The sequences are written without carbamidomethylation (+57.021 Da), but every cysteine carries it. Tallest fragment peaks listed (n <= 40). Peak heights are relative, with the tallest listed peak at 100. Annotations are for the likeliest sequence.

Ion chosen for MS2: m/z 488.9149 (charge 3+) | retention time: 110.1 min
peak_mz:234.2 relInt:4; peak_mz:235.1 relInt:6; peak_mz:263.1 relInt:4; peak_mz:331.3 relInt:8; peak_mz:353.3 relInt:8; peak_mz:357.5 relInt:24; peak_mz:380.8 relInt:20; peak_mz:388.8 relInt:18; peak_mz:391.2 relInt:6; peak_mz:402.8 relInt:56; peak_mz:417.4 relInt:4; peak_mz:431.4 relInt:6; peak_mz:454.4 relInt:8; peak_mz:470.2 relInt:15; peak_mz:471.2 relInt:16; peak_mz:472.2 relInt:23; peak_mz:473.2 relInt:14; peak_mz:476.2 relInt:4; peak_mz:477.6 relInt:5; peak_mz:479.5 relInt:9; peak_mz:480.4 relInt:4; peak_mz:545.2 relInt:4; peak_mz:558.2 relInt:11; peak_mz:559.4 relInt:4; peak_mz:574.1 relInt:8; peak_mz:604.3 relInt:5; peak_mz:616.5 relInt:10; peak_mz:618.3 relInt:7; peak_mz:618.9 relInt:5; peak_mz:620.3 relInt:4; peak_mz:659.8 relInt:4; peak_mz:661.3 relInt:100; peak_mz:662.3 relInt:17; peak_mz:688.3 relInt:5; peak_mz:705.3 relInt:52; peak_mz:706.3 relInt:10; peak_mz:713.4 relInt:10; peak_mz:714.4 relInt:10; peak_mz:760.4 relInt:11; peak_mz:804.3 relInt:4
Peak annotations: y2 (234.2) | y6++ (331.3) | b6++ (353.3) | y7++ (380.8) | b7++ (402.8) | b8++ (431.4) | y8++ (454.4) | y4 (476.2) | b5 (558.2) | y5 (604.3) | b11++ (616.5) | y11++ (618.3) | b12++ (659.8) | y6 (661.3) | y6 isotope (662.3) | b6 (705.3) | b6 isotope (706.3) | y7 (760.4) | b7 (804.3)
ID: NDLSQFVGQELSK [confident]
Chemical formula: C63H101N17O23
Mass error: -1.9 ppm
Cleavages seen: 8 of 12
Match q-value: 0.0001
Residues whose order the peaks leave open: N1-D2, L3-Q5, E10-L11

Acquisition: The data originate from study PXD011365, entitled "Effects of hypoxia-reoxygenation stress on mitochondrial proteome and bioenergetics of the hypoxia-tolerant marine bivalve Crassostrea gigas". The sample analysed here came from Magallana gigas. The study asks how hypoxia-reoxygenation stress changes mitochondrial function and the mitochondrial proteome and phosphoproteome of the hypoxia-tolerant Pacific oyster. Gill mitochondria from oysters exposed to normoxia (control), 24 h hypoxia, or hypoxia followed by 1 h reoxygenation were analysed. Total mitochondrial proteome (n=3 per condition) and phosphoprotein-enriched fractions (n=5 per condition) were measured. Conditions of this sample: material: gill mitochondria; extract: phosphoprotein-enriched mitochondrial proteins. Proteins were subjected to digestion with trypsin. Fragment ions were generated by CID. Fragments were measured at unit resolution, so match them within 0.5 m/z.